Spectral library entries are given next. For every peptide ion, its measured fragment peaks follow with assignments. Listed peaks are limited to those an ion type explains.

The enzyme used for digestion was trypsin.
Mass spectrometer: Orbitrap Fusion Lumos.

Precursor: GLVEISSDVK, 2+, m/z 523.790
102.055   5% [E immonium] / 129.102   20% [y1-H2O+] / 130.086   9% [y1-NH3+] / 143.118   40% [a2+] / 147.112   25% [y1+] /
171.113   30% [b2+] / 173.128   7% [int IS-CO] / 183.113   10% [int IS-H2O] / 201.123   27% [int IS] / 215.139   21% [int EI-CO] /
229.118   27% [int VE] / 243.134   9% [int EI] / 246.181   19% [y2+] / 270.180   11% [b3+] / 290.097   9% [int SSD] /
389.167   5% [int SSDV] / 403.181   8% [int ISSD] / 448.240   8% [y4+] / 535.271   47% [y5+] / 631.330   7% [y6-NH3+] /
648.354   72% [y6+] / 759.390   21% [y7-H2O+] / 777.396   100% [y7+] / 876.462   45% [y8+]
Est. probability: 0.99

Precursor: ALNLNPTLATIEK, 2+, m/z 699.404
129.102   7% [y1-H2O+] / 147.112   7% [y1+] / 157.133   31% [a2+] / 185.128   32% [b2+] / 199.108   5% [int PT] /
200.139   19% [int LN-CO] / 215.138   4% [int TL] / 228.134   28% [int LN] / 258.145   9% [y2-H2O+] / 276.155   8% [y2+] /
294.181   7% [int PTL-H2O] / 299.171   54% [b3+] / 312.192   7% [int PTL] / 383.230   9% [int PTLA] / 384.259   7% [a4+] /
389.240   7% [y3+] / 412.255   6% [b4+] / 484.276   10% [int PTLAT] / 490.288   20% [y4+] / 561.326   23% [y5+] /
674.408   12% [y6+] / 775.456   8% [y7+] / 854.497   12% [y8-H2O+] / 872.508   100% [y8+] / 986.551   36% [y9+] /
1099.631   8% [y10+] / 1213.689   5% [y11+]
Est. probability: 0.99

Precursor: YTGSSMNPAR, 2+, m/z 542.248
104.052   1% [M immonium] / 136.076   34% [Y immonium] / 145.060   1% [int GS] / 159.076   2% [int TG] / 175.119   9% [y1+] /
237.123   26% [a2+] / 247.108   4% [b2-H2O+] / 265.118   9% [b2+] / 304.129   3% [b3-H2O+] / 326.182   8% [y3-NH3+] /
343.209   11% [y3+] / 440.226   3% [y4-NH3+] / 451.711   1% [y9-H2O++] / 457.251   11% [y4+] / 533.738   1% [parent-NH3++] /
588.293   10% [y5+] / 675.324   19% [y6+] / 762.356   16% [y7+] / 801.364   4% [y8-H2O+] / 802.354   4% [y8-NH3+] /
819.377   100% [y8+] / 902.420   4% [y9-H2O+] / 903.402   1% [y9-NH3+] / 920.425   35% [y9+]
Est. probability: 0.98

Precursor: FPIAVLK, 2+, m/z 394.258
86.095   12% [L/I immonium] / 120.080   100% [F immonium] / 129.102   20% [y1-H2O+] / 130.086   14% [y1-NH3+] / 143.118   2% [int AV-CO] /
147.113   24% [y1+] / 157.134   2% [int IA-CO] / 171.113   7% [int AV] / 183.149   39% [int PI-CO] / 185.128   12% [int IA] /
185.165   3% [int VL-CO] / 211.144   20% [int PI] / 213.160   2% [int VL] / 217.134   11% [a2+] / 242.186   5% [y2-H2O+] /
243.169   1% [y2-NH3+] / 245.128   6% [b2+] / 260.197   34% [y2+] / 282.181   54% [int PIA] / 284.197   22% [int IAV] /
359.266   13% [y3+] / 381.250   35% [int PIAV] / 397.282   2% [int IAVL] / 401.255   1% [a4+] / 429.249   4% [b4+] /
430.302   51% [y4+] / 494.334   5% [int PIAVL] / 543.386   41% [y5+] / 640.441   72% [y6+]
Est. probability: 0.99